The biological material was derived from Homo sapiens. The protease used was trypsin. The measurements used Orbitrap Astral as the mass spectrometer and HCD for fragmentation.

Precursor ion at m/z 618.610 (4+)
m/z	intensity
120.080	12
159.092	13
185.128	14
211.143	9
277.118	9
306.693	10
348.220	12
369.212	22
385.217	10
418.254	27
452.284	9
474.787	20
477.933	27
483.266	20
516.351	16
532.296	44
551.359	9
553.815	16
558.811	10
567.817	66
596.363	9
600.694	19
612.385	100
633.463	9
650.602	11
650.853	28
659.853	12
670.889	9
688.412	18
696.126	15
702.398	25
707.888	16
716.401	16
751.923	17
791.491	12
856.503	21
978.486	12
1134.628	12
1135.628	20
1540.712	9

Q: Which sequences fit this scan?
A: [+304.2071]-FVHFIDAPSLALIMPIVQR (confident, 99%)

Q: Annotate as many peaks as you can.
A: y5 at 612.39; b7 2+ at 567.82; b6 2+ at 532.30; b9-H2O 2+ at 650.85; internal APSL at 369.21; y7 at 856.50; b5 2+ at 474.79; b3 at 688.41; b11 2+ at 751.92; b10 2+ at 716.40; internal LA at 185.13; b7 at 1134.63; immonium F at 120.08; b9 2+ at 659.85; y5 2+ at 306.69; y3-NH3 at 385.22; b7-H2O 2+ at 558.81; internal PI at 211.14; b2 at 551.36; b1 at 452.28

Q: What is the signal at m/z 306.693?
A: The peak at m/z 306.693 comes from y5 2+, that is, the last 5 residues (PIVQR), charge 2+.